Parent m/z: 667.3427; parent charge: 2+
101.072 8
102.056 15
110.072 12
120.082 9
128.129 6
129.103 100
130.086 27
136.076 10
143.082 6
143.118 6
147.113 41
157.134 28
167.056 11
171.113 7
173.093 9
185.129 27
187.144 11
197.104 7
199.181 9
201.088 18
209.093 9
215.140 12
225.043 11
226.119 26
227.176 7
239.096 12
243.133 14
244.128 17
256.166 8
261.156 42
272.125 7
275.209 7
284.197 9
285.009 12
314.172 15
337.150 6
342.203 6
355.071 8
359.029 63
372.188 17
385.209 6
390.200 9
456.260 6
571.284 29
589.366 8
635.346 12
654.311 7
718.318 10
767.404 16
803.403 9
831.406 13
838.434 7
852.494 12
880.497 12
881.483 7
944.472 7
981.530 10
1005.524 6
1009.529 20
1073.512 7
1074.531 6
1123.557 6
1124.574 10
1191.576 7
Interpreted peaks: 129.103 -> y1-H2O, 261.156 -> y2, 147.113 -> y1, 571.284 -> b5, 130.086 -> y1-NH3, 1009.529 -> b9-CH4SO, 372.188 -> y3-H2O, 244.128 -> y2-NH3, 767.404 -> b7-CH4SO, 102.056 -> imm E, 831.406 -> b7, 635.346 -> parent-CH4SO(2+), 718.318 -> b6, 390.200 -> y3, 197.104 -> b2-NH3, 456.260 -> b4
Best match: GRLEDM[Oxidation]LLENK
Match probability: 99%
PTMs: oxidation on M6
Molecular formula: C55H96N16O20S
Monoisotopic mass: 1332.6708 Da
Mass error: +0.1 ppm
Bond coverage: 7 of 10
Measured neutral mass: 1332.671 Da
Specificity: one end was not made by the enzyme
Residues the ladder does not order: G1-E4

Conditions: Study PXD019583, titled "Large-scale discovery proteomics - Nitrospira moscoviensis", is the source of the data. The sample was sourced from Nitrospira moscoviensis. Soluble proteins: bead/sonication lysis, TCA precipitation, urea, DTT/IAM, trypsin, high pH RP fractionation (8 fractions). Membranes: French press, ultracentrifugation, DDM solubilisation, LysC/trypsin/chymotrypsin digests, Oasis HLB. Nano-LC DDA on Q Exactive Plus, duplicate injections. Experimental condition: strain: M-1; genome: NZ_CP011801.1; material: cells; medium: NOB mineral salts medium with nitrite; setting: membrane bioreactor, steady state; extract: membrane protein fraction (DDM solubilised). The enzyme used for digestion was trypsin.